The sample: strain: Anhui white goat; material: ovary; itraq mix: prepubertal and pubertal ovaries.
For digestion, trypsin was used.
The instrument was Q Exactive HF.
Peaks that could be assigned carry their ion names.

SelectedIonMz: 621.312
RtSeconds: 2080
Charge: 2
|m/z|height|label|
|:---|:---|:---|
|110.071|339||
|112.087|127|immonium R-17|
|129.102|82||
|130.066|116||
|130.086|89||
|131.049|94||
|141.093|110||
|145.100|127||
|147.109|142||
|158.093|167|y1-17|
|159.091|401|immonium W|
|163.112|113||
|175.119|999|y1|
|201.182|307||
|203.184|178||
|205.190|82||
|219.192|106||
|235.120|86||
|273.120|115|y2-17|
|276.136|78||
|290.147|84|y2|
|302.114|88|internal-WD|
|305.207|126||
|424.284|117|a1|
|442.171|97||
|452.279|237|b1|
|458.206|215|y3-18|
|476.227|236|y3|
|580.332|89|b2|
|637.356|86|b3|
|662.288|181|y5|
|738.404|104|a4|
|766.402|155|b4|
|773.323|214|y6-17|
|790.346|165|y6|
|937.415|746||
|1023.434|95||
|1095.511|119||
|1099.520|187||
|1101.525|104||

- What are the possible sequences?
  [+304.2054]-FQGEWDR 99%

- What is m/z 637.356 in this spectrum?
  m/z 637.356 is labelled b3, which refers to the first 3 residues (FQG), charge 1+.

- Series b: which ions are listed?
  b1, b2, b3 and b4.

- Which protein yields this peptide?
  Dopamine beta-hydroxylase (DBH, A0A452EQF4), residues 572 to 578; number of other genes with the same peptide: 1.